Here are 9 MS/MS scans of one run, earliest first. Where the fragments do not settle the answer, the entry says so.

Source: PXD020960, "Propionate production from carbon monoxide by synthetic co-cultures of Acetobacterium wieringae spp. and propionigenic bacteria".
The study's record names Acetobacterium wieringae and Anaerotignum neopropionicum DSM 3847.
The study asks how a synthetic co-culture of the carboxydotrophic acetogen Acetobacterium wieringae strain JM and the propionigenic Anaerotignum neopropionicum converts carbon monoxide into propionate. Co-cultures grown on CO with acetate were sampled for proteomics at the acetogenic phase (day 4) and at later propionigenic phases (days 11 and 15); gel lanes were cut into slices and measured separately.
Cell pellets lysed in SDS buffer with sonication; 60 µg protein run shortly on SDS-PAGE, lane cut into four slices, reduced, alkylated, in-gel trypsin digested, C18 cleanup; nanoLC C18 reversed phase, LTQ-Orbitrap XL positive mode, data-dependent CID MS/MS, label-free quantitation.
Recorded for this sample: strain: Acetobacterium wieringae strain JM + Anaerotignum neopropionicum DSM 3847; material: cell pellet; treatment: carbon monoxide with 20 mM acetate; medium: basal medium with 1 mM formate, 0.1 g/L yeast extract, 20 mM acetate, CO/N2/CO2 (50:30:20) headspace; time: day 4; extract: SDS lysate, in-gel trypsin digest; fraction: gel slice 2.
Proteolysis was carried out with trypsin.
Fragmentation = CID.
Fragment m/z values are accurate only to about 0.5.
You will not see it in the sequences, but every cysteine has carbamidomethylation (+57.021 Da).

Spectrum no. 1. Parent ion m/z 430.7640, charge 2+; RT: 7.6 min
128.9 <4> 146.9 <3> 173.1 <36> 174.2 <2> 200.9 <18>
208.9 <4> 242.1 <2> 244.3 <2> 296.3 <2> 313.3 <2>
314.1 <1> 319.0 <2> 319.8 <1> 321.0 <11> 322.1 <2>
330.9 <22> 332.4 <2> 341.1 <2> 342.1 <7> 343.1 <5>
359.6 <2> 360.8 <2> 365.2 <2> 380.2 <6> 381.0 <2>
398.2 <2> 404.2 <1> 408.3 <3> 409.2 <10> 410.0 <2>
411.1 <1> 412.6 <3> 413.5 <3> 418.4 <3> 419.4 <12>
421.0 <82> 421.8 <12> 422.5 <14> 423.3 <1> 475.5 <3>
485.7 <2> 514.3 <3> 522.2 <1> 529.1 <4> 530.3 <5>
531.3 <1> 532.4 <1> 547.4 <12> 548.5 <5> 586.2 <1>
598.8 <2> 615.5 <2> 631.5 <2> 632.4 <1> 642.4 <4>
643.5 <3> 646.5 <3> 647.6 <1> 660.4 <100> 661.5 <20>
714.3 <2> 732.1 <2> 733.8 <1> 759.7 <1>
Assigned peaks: 332.4 -> y3+ | 419.4 -> y4+ | 547.4 -> y5+ | 660.4 -> y6+ | 330.9 -> y6++ | 200.9 -> b2+ | 530.3 -> y5-NH3+ | 642.4 -> y6-H2O+ | 173.1 -> a2+ | 421.8 -> p-H2O++ | 531.3 -> y5-NH3+ iso1 | 548.5 -> y5+ iso1 | 661.5 -> y6+ iso1
Best match: TVLQSGKK
P(correct): 0.98
Could also be: none found
Elemental formula: C37H69N11O12
Mass error: +0.8 ppm
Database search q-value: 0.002
Neutral mass: 859.513 Da
Residues whose order the peaks leave open: T1-V2, G6-K8

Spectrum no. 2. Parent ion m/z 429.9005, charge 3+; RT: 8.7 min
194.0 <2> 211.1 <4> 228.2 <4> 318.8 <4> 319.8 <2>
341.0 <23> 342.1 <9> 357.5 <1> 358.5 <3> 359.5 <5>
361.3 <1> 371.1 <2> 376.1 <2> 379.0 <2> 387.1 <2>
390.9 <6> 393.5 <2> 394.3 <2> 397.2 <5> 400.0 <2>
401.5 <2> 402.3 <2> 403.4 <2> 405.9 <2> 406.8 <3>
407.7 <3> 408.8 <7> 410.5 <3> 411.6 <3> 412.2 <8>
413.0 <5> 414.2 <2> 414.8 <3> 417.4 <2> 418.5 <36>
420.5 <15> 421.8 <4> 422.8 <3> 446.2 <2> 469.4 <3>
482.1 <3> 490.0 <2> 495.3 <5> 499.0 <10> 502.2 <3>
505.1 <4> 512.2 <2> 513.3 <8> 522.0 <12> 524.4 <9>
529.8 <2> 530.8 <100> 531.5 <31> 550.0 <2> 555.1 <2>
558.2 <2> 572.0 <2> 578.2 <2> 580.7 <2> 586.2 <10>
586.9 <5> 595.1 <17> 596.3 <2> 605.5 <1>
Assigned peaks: 513.3 -> y4+ | 530.8 -> y9++ | 595.1 -> y10++ | 228.2 -> b2+ | 522.0 -> y9-H2O++ | 586.2 -> y10-H2O++ or y10-NH3++
Best match: VQAM(ox)QNSPIRK
P(correct): 0.85
Could also be: none of these, 0.15
Elemental formula: C53H94N18O17S
Mass error: +2.5 ppm
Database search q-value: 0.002
Neutral mass: 1286.680 Da
Residues whose order the peaks leave open: A3-S7, P8-K11

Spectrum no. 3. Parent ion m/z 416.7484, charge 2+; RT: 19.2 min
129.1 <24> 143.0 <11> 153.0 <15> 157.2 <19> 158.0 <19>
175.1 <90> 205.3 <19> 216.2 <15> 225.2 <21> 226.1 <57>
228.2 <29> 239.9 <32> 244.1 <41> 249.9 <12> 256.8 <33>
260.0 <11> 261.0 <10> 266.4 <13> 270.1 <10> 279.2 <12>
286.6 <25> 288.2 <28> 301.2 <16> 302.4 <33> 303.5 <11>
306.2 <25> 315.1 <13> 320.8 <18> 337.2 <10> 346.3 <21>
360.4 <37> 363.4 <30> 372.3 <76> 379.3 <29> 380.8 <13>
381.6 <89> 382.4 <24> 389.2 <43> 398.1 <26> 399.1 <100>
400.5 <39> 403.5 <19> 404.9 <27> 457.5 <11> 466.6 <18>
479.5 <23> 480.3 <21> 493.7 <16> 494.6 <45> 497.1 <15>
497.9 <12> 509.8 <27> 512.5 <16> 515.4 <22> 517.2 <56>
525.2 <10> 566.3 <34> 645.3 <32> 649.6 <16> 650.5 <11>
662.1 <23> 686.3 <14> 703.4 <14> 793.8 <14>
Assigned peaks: 703.4 -> y6+ | 399.1 -> b3+ | 512.5 -> b4+ | 256.8 -> b4++ | 686.3 -> b6+ | 129.1 -> y1-H2O+ | 216.2 -> y2-H2O+
Best match: (ac)-SRLISSK
P(correct): 0.25
Could also be: none of these, 0.75
Neutral mass: 831.482 Da

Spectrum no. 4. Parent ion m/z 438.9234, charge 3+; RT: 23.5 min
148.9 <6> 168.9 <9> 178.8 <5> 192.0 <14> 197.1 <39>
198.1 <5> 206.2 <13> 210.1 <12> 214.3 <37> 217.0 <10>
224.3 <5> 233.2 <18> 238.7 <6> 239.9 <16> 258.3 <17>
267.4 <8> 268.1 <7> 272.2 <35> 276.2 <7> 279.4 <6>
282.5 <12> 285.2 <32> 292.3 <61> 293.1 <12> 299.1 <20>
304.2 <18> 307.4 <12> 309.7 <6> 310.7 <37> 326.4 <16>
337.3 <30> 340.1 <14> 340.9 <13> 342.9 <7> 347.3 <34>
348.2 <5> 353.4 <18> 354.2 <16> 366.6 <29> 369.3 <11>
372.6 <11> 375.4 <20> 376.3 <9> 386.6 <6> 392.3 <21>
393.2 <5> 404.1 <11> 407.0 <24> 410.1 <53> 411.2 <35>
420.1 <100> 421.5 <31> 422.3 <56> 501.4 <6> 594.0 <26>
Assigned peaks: no assignments
Best match: none found
Neutral mass: 1313.748 Da

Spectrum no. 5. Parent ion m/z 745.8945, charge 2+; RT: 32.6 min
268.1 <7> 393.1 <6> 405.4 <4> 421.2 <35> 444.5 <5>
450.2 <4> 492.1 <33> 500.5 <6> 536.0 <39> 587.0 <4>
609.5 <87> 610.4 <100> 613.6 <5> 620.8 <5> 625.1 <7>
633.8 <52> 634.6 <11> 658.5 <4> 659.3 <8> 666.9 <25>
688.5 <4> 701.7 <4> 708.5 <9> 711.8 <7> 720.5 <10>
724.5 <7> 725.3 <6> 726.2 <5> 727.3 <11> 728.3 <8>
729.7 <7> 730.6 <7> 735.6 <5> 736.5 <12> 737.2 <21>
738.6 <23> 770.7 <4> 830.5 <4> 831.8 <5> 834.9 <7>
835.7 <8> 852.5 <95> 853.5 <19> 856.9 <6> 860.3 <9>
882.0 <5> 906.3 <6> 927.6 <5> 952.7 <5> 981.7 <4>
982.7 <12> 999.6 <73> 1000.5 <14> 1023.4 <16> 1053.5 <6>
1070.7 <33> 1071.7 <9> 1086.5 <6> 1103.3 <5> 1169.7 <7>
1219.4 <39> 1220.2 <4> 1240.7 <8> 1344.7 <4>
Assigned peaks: 860.3 -> y7+ | 1023.4 -> y8+ | 1219.4 -> y10+ | 610.4 -> y10++ | 666.9 -> y11++ | 1086.5 -> b10+ | 1344.7 -> b12+ | 450.2 -> b5-H2O+ | 736.5 -> p-H2O++ | 1220.2 -> y10+ iso1
Best match: ASLPVYINIDEEK
P(correct): 0.45
Could also be: none of these, 0.55
Neutral mass: 1489.774 Da

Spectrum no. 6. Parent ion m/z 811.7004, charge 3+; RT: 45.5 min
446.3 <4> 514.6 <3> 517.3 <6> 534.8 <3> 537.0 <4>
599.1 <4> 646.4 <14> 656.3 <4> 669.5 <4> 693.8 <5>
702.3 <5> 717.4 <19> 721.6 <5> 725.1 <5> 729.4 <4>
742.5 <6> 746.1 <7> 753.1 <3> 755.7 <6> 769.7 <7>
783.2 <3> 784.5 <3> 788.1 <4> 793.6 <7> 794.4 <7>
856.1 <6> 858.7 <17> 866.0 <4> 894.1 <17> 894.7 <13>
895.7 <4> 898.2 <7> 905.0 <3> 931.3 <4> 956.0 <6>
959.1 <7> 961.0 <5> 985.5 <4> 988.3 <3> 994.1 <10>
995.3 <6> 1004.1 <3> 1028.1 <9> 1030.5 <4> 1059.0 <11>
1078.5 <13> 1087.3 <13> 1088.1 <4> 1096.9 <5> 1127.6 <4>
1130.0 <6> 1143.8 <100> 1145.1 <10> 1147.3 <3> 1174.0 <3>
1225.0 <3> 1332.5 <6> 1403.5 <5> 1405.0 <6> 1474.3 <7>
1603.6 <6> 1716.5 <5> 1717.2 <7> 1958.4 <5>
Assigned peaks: 446.3 -> y4+ | 517.3 -> y5+ | 646.4 -> y6+ | 717.4 -> y7+ | 1030.5 -> y10+ | 1028.1 -> y19++ | 1332.5 -> b11+ | 1403.5 -> b12+ | 702.3 -> b12++ | 1603.6 -> b14+ | 858.7 -> b15++ | 894.7 -> b16++ | 959.1 -> b17++ | 994.1 -> b18++ | 1059.0 -> b19++ | 1087.3 -> b20++ | 1143.8 -> b21++ | 794.4 -> b7-NH3+ | 985.5 -> b18-H2O++ | 1078.5 -> y20++ or b20-H2O++
Best match: NYTGDIM(ox)NFEMAAELAEAEGIK
P(correct): 0.85
Could also be: NYTGDIMNFEM(ox)AAELAEAEGIK, 0.05
Elemental formula: C104H161N25O38S2
Mass error: -3.4 ppm
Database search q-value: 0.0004
Neutral mass: 2432.079 Da
Residues whose order the peaks leave open: N1-T3, G4-M11, A13-E14

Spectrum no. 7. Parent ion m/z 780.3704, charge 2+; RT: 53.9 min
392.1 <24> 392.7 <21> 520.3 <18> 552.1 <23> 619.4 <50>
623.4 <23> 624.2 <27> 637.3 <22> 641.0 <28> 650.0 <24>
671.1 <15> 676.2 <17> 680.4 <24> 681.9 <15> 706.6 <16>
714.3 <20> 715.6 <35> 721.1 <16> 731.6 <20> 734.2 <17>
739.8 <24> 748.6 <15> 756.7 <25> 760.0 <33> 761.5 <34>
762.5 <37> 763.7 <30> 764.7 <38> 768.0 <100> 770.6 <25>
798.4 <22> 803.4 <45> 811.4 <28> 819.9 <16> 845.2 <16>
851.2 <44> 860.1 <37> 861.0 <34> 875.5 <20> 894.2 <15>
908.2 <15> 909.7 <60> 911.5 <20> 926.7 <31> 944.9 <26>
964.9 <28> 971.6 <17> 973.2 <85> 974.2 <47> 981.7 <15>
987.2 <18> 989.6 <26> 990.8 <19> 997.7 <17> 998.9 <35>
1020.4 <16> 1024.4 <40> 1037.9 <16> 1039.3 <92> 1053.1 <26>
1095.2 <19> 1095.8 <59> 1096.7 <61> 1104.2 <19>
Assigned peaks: no assignments
Best match: unassigned
Neutral mass: 1558.726 Da

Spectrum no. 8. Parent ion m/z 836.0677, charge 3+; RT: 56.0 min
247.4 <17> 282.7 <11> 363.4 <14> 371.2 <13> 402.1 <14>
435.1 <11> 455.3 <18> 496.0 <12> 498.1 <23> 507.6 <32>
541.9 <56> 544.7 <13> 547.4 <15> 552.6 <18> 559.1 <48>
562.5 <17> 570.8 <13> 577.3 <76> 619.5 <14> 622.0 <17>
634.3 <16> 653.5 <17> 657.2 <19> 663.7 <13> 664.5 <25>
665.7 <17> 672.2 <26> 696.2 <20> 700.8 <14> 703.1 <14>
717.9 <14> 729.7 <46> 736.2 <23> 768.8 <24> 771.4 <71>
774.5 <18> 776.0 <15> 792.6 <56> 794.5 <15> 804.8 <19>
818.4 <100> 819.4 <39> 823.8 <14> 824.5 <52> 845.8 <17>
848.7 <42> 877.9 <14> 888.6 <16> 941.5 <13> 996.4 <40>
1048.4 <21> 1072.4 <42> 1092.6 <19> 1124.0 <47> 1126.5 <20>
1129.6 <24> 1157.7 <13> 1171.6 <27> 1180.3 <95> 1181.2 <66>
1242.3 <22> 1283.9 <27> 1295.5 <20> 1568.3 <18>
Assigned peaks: 547.4 -> y5+ | 1048.4 -> y9+ | 717.9 -> y13++ | 1180.3 -> y21++ | 1072.4 -> b9+ | 1129.6 -> b10+ | 1242.3 -> b11+ | 622.0 -> b11++ | 672.2 -> b12++ | 729.7 -> b13++ | 1124.0 -> b20++
Best match: FSDIYGNFQGITDLVCEATDIK
P(correct): 0.90
Could also be: none found
Elemental formula: C111H168N26O38S
Mass error: +3.2 ppm
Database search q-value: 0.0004
Neutral mass: 2505.181 Da
Residues whose order the peaks leave open: S2-Q9, L14-E17, A18-D20, I21-K22

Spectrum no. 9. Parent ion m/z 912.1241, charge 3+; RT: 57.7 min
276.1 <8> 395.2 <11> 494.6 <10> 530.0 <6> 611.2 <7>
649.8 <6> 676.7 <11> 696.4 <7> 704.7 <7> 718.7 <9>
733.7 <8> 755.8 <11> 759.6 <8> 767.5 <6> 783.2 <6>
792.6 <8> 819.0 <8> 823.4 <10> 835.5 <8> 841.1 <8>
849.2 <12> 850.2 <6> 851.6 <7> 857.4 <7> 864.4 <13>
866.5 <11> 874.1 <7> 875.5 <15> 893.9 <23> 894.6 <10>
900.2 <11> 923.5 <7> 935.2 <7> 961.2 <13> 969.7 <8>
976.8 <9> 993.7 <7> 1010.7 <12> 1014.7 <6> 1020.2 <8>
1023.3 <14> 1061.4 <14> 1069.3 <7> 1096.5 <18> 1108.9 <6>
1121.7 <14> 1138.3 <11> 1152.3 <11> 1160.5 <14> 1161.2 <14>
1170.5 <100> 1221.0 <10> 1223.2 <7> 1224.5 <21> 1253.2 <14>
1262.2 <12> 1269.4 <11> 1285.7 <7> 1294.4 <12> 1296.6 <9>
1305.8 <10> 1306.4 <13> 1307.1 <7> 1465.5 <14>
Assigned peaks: 395.2 -> y3+ | 1023.3 -> y9+ | 1138.3 -> y10+ | 1269.4 -> y11+ | 755.8 -> y14++ | 1020.2 -> y19++ | 1069.3 -> y20++ | 696.4 -> b7+ | 923.5 -> b9+ | 1224.5 -> b12+ | 676.7 -> b14++ | 1465.5 -> b15+ | 1170.5 -> b23++ | 1221.0 -> b24++ | 276.1 -> y2-H2O+ | 1160.5 -> y22-H2O++ | 1285.7 -> b25-H2O++
Best match: ELGPEAVINSTIGALMDDDGELVTFK
P(correct): 0.90
Could also be: none found
Elemental formula: C119H192N28O43S
Mass error: +3.1 ppm
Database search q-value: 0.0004
Neutral mass: 2733.350 Da
Residues whose order the peaks leave open: E1-A6, I8-N9, S10-I12, G13-A14, D18-V23, F25-K26